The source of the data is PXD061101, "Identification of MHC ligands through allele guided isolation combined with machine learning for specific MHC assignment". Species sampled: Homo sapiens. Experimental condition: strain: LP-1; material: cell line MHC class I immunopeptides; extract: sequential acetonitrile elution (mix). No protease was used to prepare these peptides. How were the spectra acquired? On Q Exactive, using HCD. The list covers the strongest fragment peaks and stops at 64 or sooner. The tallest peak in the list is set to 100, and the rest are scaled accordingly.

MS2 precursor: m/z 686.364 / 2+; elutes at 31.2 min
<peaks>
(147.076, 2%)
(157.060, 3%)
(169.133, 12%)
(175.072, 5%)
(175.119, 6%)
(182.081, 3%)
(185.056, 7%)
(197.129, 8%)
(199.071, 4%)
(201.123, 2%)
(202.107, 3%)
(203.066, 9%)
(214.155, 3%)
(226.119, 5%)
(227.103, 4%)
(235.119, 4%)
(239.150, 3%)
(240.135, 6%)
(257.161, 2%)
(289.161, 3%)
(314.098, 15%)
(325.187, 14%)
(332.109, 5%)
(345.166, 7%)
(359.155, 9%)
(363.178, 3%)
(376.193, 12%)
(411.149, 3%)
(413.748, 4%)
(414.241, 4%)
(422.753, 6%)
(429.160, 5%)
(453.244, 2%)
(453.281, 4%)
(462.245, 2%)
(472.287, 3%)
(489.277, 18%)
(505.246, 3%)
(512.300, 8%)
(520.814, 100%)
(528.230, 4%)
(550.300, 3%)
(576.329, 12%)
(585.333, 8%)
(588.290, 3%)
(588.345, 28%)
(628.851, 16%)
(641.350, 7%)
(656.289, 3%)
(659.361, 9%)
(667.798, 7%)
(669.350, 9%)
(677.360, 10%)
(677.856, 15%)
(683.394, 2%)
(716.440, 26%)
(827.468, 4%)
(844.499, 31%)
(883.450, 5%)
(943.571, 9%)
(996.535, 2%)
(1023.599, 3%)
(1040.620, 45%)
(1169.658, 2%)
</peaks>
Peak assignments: 175.119 y1 | 289.161 y2 | 376.193 y3 | 489.277 y4 | 588.345 y5 | 716.440 y6 | 844.499 y7 | 422.753 y7^2 | 943.571 y8 | 472.287 y8^2 | 1040.620 y9 | 520.814 y9^2 | 1169.658 y10 | 585.333 y10^2 | 628.851 y11^2 | 203.066 b2 | 332.109 b3 | 429.160 b4 | 528.230 b5 | 656.289 b6 | 883.450 b8 | 996.535 b9 | 827.468 y7-NH3 | 413.748 y7-H2O^2 | 414.241 y7-NH3^2 | 1023.599 y9-NH3 | 512.300 y9-NH3^2 | 576.329 y10-H2O^2 | 185.056 b2-H2O | 314.098 b3-H2O | 411.149 b4-H2O | 175.072 a2 | 677.360 parent-H2O^2 | 677.856 parent-NH3^2 | 169.133 int(PV-CO) | 197.129 int(PV) | 201.123 int(LS) | 227.103 int(EP) | 257.161 int(QK) | 325.187 int(PVQ) | 453.281 int(PVQK)
Top hit: DSEPVQKVLSNR (very strong, 99%)
Molecular formula: C57H98N18O21; Share of listed intensity explained: 83%; Bonds covered: 11 of 11; Species: Homo sapiens; Measured neutral mass: 1370.713 Da; Residues the ladder does not order: none